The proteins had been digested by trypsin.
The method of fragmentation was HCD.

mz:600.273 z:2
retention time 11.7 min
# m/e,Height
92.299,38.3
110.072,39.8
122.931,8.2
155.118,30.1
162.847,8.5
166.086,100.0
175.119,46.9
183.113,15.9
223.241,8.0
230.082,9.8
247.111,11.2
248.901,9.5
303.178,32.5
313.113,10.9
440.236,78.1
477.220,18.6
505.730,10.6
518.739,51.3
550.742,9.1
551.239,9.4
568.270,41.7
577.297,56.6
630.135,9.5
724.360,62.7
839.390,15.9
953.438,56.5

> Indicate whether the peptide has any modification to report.
Yes. Modification entry: oxidation on M2.

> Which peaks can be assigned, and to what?
y1 = 175.119; y2 = 303.178; y3 = 440.236; y4 = 577.297; y5 = 724.360; y6 = 839.390; y7 = 953.438; y7++ = 477.220; y8++ = 550.742; b2 = 247.111; y8-CH4SO++ = 518.739; b2-CH4SO = 183.113; p-CH4SO++ = 568.270; H immonium = 110.072; y8++ M+1 = 551.239

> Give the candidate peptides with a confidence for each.
- VM[+15.9949]NDFHHQR (confidence 99%)

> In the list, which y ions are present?
y1, y2, y3, y4, y5, y6, y7 and y8.

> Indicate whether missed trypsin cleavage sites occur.
No site was missed.